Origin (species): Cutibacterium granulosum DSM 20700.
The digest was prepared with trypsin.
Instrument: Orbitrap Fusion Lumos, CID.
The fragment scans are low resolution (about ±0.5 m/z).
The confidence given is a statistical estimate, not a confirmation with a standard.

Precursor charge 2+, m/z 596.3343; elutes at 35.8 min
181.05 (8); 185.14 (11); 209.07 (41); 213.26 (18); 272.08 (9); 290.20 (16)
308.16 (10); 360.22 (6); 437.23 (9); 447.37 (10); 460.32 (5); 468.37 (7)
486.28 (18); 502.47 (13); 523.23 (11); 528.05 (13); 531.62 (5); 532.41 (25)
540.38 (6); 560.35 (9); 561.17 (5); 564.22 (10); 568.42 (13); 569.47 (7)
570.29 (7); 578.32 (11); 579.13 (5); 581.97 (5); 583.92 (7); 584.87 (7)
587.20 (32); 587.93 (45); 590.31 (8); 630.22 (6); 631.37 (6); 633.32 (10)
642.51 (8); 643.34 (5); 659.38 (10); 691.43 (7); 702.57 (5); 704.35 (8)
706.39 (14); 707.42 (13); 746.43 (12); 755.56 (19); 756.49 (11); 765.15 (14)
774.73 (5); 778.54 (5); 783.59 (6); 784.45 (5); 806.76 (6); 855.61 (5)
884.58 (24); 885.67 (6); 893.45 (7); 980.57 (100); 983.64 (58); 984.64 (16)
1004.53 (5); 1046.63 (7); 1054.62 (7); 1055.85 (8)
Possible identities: {"HAVELRPGGGAK": "99%"}
Molecular formula: C51H86N18O15 | Bond coverage: 6 of 11 | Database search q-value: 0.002 | Specificity: one end was not made by the enzyme | Residues the ladder does not order: P7-K12
Matched peaks: 983.64 = y10, 209.07 = b2, 587.20 = precursor-H2O++, 532.41 = b5-H2O, 884.58 = y9, 755.56 = y8, 486.28 = y6, 984.64 = y10 isotope, 290.20 = b3-H2O, 706.39 = b6, 528.05 = y11++, 756.49 = y8 isotope, 308.16 = b3, 437.23 = b4, 642.51 = y7, 181.05 = a2, 1054.62 = y11, 885.67 = y9 isotope